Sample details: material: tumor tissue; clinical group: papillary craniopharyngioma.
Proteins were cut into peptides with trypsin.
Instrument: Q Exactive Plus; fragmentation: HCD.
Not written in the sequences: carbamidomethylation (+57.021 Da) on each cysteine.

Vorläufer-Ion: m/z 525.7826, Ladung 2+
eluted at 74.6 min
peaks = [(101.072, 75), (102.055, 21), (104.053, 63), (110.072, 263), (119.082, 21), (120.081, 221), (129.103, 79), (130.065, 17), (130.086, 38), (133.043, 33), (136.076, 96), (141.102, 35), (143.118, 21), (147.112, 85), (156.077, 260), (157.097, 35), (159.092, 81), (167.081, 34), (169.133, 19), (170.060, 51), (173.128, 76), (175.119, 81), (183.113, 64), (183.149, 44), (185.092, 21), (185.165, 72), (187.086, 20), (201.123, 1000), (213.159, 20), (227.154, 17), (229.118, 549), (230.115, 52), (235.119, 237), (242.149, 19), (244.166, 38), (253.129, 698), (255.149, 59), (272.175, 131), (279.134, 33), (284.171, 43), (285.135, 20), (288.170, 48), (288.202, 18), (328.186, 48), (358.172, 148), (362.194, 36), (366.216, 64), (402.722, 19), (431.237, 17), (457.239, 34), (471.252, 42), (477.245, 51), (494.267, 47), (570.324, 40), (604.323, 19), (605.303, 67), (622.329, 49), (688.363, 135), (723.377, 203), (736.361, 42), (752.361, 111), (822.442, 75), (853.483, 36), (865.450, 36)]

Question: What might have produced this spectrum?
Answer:
#1 DLVTQQLPH (high, 99%)

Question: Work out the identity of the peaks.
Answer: imm(Q) at 101.072, imm(H) at 110.072, y1 at 156.077, int. LV-CO at 185.165, a2 at 201.123, int. LV at 213.159, b2 at 229.118, int. TQ at 230.115, y2-H2O at 235.119, int. QL at 242.149, y2 at 253.129, b3 at 328.186, int. TQQ at 358.172, y6^2+ at 362.194, y3 at 366.216, y7-H2O^2+ at 402.722, int. VTQQ at 457.239, int. TQQL at 471.252, y4-NH3 at 477.245, y4 at 494.267, y5-NH3 at 605.303, y5 at 622.329, y6 at 723.377, y7 at 822.442

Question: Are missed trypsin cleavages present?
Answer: It has none.

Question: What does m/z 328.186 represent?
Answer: The signal at m/z 328.186 corresponds to b3, namely the first 3 residues (DLV), charge 1+.